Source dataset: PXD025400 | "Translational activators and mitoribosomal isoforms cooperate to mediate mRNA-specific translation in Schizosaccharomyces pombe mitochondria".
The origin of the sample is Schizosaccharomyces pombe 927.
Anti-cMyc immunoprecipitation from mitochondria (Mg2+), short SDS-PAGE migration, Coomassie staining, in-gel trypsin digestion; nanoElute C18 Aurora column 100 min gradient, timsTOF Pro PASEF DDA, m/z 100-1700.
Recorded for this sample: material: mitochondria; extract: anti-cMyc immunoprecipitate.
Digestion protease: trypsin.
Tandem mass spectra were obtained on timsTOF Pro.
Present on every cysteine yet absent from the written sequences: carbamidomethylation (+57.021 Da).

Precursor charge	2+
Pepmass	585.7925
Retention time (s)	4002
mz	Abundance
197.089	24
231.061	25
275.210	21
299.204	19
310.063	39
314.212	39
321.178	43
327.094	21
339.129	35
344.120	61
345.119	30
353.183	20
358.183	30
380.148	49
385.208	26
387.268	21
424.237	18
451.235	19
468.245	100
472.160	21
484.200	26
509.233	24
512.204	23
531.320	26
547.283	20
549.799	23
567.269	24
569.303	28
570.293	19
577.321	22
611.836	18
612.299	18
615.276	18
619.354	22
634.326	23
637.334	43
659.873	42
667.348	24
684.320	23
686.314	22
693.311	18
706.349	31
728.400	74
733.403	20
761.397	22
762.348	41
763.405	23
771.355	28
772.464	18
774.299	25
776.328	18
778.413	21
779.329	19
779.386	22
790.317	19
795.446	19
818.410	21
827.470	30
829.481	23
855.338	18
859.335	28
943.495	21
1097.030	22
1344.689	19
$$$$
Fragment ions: 321.178 -> y3; 468.245 -> y4; 728.400 -> y6; 827.470 -> y7; 344.120 -> b3; 327.094 -> b3-NH3; 686.314 -> b6-NH3
Candidate: NNDVFIFSSK
Conf.: very likely
PTMs: none | Cleavages seen: 4 of 9 | Protein match: eIF-2-alpha kinase activator gcn1 (gcn1, Q10105) | Protein positions: 547-556 | Residues whose order the peaks leave open: N1-D3, F5-I6, S8-K10